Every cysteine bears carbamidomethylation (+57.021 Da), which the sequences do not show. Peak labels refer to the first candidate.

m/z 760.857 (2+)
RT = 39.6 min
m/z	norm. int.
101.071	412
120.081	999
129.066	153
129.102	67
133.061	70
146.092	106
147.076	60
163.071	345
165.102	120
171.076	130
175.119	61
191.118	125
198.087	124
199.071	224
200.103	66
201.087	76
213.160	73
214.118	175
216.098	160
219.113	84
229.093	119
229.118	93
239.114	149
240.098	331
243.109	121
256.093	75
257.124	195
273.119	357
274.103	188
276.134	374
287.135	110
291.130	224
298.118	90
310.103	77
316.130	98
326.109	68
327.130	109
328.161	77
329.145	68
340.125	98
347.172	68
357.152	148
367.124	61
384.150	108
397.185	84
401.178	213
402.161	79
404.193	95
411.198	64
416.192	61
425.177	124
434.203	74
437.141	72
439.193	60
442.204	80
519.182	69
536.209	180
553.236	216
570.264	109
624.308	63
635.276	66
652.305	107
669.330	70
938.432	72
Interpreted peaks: 163.071: y(2) +SG, 291.130: y(3) +Q, 214.118: b(3) +GGV, 328.161: b(4) +N, 442.204: b(5) +N, 570.264: b(6) +Q, 669.330: b(7) +V, 273.119: y(3)-H2O, 274.103: y(3)-NH3, 401.178: y(4)-H2O, 402.161: y(4)-NH3, 425.177: b(5)-NH3, 553.236: b(6)-NH3, 652.305: b(7)-NH3, 938.432: b(11)-NH3, 198.087: internal GSA-H2O, 216.098: internal GSA, 287.135: internal GSAA, 347.172: internal AFQ, 357.152: internal NNQ, 404.193: internal FQQ, 101.071: Imm-Q, 120.081: Imm-F
Match: GGVNNQVGSAAFQQSG
Certainty: strong
Mods: none | Calculated mass: 1519.7015 Da | Bond coverage: 7 of 15 | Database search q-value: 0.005 | Species: Synechococcus sp. | Precursor neutral mass: 1519.699 Da | Termini: one end was not made by the enzyme | Residues the ladder does not order: G1-V3, G8-Q13, S15-G16

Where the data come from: The material is from Synechococcus elongatus PCC 7942 = FACHB-805. Sample conditions: strain: PCC 7942; material: isolated thylakoid membranes; genotype: wild type; medium: BG11; treatment: growth light (40 µmol photons m-2 s-1); time: 14 days. Enzyme used for proteolysis: trypsin. The measurements were made on Q Exactive.